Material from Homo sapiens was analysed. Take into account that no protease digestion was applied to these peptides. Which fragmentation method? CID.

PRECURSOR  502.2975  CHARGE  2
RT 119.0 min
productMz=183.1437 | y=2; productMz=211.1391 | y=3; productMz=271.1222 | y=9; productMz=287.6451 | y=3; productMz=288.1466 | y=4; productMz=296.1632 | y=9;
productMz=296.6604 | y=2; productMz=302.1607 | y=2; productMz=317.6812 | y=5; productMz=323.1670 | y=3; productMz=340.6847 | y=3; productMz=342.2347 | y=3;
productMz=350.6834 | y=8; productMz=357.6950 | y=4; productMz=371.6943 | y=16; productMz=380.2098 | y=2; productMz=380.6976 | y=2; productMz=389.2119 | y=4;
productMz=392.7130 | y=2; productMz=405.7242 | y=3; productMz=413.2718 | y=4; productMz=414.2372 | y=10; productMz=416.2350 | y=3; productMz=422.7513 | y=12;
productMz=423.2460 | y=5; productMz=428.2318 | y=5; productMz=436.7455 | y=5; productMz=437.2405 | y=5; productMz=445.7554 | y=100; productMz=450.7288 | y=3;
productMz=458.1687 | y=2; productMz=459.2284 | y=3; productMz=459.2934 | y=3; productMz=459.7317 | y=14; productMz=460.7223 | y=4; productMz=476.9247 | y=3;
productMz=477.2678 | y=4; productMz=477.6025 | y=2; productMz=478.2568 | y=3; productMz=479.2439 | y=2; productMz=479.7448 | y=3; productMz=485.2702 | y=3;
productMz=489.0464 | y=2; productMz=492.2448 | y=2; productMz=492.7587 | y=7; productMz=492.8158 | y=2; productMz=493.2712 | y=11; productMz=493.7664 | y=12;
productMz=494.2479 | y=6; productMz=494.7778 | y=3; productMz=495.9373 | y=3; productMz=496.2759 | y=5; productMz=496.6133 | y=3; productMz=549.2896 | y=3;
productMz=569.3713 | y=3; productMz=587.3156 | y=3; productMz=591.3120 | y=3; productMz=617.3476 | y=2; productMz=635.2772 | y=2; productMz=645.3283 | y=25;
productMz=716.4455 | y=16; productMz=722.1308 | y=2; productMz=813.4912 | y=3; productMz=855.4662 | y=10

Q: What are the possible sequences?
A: MRFRAPLL, 0.99

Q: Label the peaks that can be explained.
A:
| m/z | ion |
|---|---|
| 271.1222 | b2-NH3+ |
| 287.6451 | b4-NH3++ |
| 288.1466 | b2+ |
| 296.1632 | b4++ |
| 323.1670 | b5-NH3++ |
| 342.2347 | y3+ |
| 371.6943 | b6-NH3++ |
| 413.2718 | y4+ |
| 428.2318 | b7-NH3++ |
| 436.7455 | b7++ |
| 569.3713 | y5+ |
| 591.3120 | b4+ |
| 645.3283 | b5-NH3+ |
| 716.4455 | y6+ |
| 855.4662 | b7-NH3+ |